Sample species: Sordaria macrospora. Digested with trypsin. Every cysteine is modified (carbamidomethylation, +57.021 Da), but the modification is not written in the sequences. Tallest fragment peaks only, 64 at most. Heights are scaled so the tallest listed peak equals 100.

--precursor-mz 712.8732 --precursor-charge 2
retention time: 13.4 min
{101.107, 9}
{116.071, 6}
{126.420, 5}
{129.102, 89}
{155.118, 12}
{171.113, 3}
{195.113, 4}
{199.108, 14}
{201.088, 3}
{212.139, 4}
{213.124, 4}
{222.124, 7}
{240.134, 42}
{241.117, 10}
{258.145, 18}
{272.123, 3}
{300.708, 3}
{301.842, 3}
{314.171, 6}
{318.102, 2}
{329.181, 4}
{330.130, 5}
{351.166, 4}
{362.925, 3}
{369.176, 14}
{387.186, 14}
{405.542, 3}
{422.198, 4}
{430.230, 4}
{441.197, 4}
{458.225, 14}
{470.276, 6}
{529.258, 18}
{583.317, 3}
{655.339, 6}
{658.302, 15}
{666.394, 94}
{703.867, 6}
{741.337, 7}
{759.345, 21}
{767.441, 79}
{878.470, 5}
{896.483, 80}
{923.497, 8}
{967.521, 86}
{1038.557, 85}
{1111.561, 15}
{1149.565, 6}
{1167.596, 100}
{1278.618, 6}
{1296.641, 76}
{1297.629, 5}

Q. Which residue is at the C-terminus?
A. Proline (P)

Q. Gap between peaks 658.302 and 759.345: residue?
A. The separation is 101.043, consistent with threonine (T) at residue mass 101.048.

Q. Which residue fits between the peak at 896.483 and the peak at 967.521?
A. Difference 71.038, in line with alanine (A) (residue mass 71.037).

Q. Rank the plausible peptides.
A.
  KEEAAETPVRPTP (99%)

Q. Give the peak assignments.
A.
116.071 → y1
314.171 → y3
470.276 → y4
666.394 → y6
767.441 → y7
896.483 → y8
967.521 → y9
1038.557 → y10
1167.596 → y11
1296.641 → y12
258.145 → b2
387.186 → b3
458.225 → b4
529.258 → b5
658.302 → b6
759.345 → b7
1111.561 → b10
655.339 → b12++
199.108 → y2-H2O
878.470 → y8-H2O
1278.618 → y12-H2O
240.134 → b2-H2O
241.117 → b2-NH3
369.176 → b3-H2O
441.197 → b4-NH3
741.337 → b7-H2O
101.107 → a1
430.230 → a4
703.867 → parent-H2O++
201.088 → internal-EA
272.123 → internal-EAA
330.130 → internal-EEA

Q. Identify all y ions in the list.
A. y1, y3, y4, y6, y7, y8, y9, y10, y11 and y12.

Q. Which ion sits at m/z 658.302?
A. The ion at m/z 658.302 is b6, corresponding to the first 6 residues (KEEAAE), charge 1+.